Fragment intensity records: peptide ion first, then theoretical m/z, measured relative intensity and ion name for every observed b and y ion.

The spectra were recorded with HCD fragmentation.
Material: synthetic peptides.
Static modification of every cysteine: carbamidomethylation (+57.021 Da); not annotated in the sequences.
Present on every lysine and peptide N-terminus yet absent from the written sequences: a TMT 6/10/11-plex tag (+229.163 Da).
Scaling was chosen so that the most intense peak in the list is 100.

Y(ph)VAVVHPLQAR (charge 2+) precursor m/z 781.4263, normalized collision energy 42
• 175.119, 58 "y1"
• 246.156, 13 "y2"
• 374.215, 13 "y3"
• 473.200, 76 "b1"
• 487.299, 7 "y4"
• 489.754, 25 "b6^2"
• 538.281, 6 "b7^2"
• 572.268, 43 "b2"
• 584.352, 85 "y5"
• 594.823, 6 "b8^2"
• 643.305, 98 "b3"
• 658.852, 5 "b9^2"
• 721.410, 47 "y6"
• 742.374, 100 "b4"
• 820.479, 27 "y7"
• 841.442, 75 "b5"
• 919.547, 13 "y8"
• 978.501, 14 "b6"
• 990.584, 28 "y9"
• 1089.653, 21 "y10"
• 1387.734, 5 "b10"

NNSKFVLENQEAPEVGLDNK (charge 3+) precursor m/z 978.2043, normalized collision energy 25
• 376.276, 3 "y1"
• 451.777, 1 "b4^2"
• 490.319, 14 "y2"
• 525.311, 2 "b5^2"
• 550.811, 18 "y8^2"
• 574.845, 5 "b6^2"
• 586.330, 5 "y9^2"
• 605.346, 5 "y3"
• 631.387, 8 "b7^2"
• 695.908, 13 "b8^2"
• 718.430, 3 "y4"
• 752.930, 6 "b9^2"
• 775.451, 17 "y5"
• 816.959, 14 "b10^2"
• 874.520, 6 "y6"
• 881.480, 40 "b11^2"
• 892.965, 1 "y14^2"
• 916.999, 100 "b12^2"
• 1003.562, 2 "y7"
• 1030.047, 12 "b14^2"
• 1079.581, 20 "b15^2"
• 1100.615, 54 "y8"
• 1108.092, 3 "b16^2"
• 1148.683, 2 "b6"
• 1164.634, 5 "b17^2"
• 1171.652, 14 "y9"
• 1222.147, 14 "b18^2"
• 1238.178, 1 "y18^2"
• 1261.767, 1 "b7"
• 1279.169, 1 "b19^2"
• 1300.695, 7 "y10"
• 1390.809, 2 "b8"
• 1428.753, 1 "y11"
• 1542.796, 3 "y12"
• 1671.839, 1 "y13"
• 1761.954, 1 "b11"
• 1784.923, 1 "y14"
• 1832.991, 3 "b12"

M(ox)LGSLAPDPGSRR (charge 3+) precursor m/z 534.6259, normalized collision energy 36
• 175.119, 5 "y1"
• 286.667, 100 "y5^2"
• 377.206, 2 "b1"
• 392.707, 4 "y7^2"
• 475.274, 2 "y4"
• 547.311, 1 "b3"
• 572.326, 9 "y5"
• 634.343, 5 "b4"
• 747.427, 4 "b5"
• 784.406, 2 "y7"
• 818.464, 3 "b6"
• 1030.544, 4 "b8"

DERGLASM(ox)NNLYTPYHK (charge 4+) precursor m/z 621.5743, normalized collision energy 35
• 257.171, 76 "y2^2"
• 315.674, 3 "b3^2"
• 338.703, 17 "y3^2"
• 345.197, 22 "b1"
• 376.276, 79 "y1"
• 387.229, 52 "y4^2"
• 400.727, 2 "b5^2"
• 436.245, 7 "b6^2"
• 437.753, 16 "y5^2"
• 474.240, 3 "b2"
• 479.761, 11 "b7^2"
• 513.335, 85 "y2"
• 519.284, 2 "y6^2"
• 553.279, 17 "b8^2"
• 575.827, 1 "y7^2"
• 610.301, 22 "b9^2"
• 630.341, 1 "b3"
• 667.322, 100 "b10^2"
• 676.398, 32 "y3"
• 723.864, 61 "b11^2"
• 773.451, 100 "y4"
• 800.446, 2 "b5"
• 805.396, 28 "b12^2"
• 806.903, 4 "y11^2"
• 842.422, 4 "y12^2"
• 855.920, 13 "b13^2"
• 874.498, 21 "y5"
• 985.978, 2 "b15^2"
• 1037.562, 8 "y6"
• 1446.721, 2 "b11"

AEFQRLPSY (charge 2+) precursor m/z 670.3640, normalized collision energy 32
• 182.081, 4 "y1"
• 269.113, 11 "y2"
• 301.207, 18 "b1"
• 366.166, 55 "y3"
• 430.250, 37 "b2"
• 431.243, 100 "b5^2"
• 487.785, 31 "b6^2"
• 536.311, 8 "b7^2"
• 577.318, 28 "b3"
• 579.827, 22 "b8^2"
• 635.351, 7 "y5"
• 705.377, 16 "b4"
• 763.410, 5 "y6"
• 861.478, 4 "b5"
• 910.478, 21 "y7"
• 974.562, 4 "b6"
• 1039.521, 16 "y8"

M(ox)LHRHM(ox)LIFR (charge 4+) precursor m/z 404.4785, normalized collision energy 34
• 175.119, 34 "y1"
• 218.139, 4 "y3^2"
• 274.681, 2 "y4^2"
• 307.508, 9 "b5^3"
• 322.187, 91 "y2"
• 330.188, 2 "y7^3"
• 348.199, 3 "y5^2"
• 356.520, 11 "b6^3"
• 375.875, 6 "y8^3"
• 377.206, 15 "b1"
• 392.228, 21 "b4^2"
• 394.214, 5 "b7^3"
• 413.569, 3 "y9^3"
• 416.729, 8 "y6^2"
• 431.909, 2 "b8^3"
• 435.271, 100 "y3"
• 460.758, 36 "b5^2"
• 490.290, 6 "b2"
• 494.779, 18 "y7^2"
• 534.276, 8 "b6^2"
• 548.355, 34 "y4"
• 563.309, 9 "y8^2"
• 590.818, 2 "b7^2"
• 627.349, 2 "b3"
• 695.391, 2 "y5"
• 783.450, 2 "b4"

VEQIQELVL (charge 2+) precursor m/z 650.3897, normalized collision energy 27
• 231.170, 24 "y2"
• 458.281, 2 "b2"
• 586.340, 22 "b3"
• 699.424, 54 "b4"
• 827.482, 24 "b5"
• 956.525, 100 "b6"
• 1069.609, 52 "b7"

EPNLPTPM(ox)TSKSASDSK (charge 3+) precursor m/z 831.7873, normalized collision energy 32
• 359.213, 100 "b1"
• 376.276, 12 "y1"
• 456.266, 7 "b2"
• 463.308, 59 "y2"
• 570.308, 45 "b3"
• 578.335, 8 "y3"
• 590.851, 6 "y7^2"
• 634.367, 30 "y8^2"
• 665.367, 13 "y4"
• 683.393, 41 "b4"
• 684.890, 9 "y9^2"
• 736.404, 12 "y5"
• 758.408, 1 "y10^2"
• 780.445, 4 "b5"
• 806.934, 8 "y11^2"
• 823.436, 20 "y6"
• 857.458, 1 "y12^2"
• 881.493, 12 "b6"
• 905.985, 6 "y13^2"
• 958.514, 1 "b14^2"
• 962.527, 1 "y14^2"
• 1016.027, 1 "b15^2"
• 1059.543, 1 "b16^2"
• 1068.075, 2 "y16^2"
• 1180.694, 4 "y7"
• 1267.726, 6 "y8"
• 1368.773, 5 "y9"
• 1916.020, 2 "b14"

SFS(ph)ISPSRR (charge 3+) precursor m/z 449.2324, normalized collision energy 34
• 175.119, 91 "y1"
• 258.156, 100 "y4^2"
• 301.672, 61 "y5^2"
• 317.202, 27 "b1"
• 358.214, 43 "y6^2"
• 418.252, 19 "y3"
• 464.271, 45 "b2"
• 515.305, 59 "y4"
• 602.337, 22 "y5"

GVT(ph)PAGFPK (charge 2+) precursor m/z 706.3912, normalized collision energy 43
• 287.192, 43 "b1"
• 376.276, 16 "y1"
• 386.260, 27 "b2"
• 473.328, 100 "y2"
• 567.274, 1 "b3"
• 620.397, 6 "y3"
• 677.418, 13 "y4"
• 748.456, 5 "y5"
• 845.508, 16 "y6"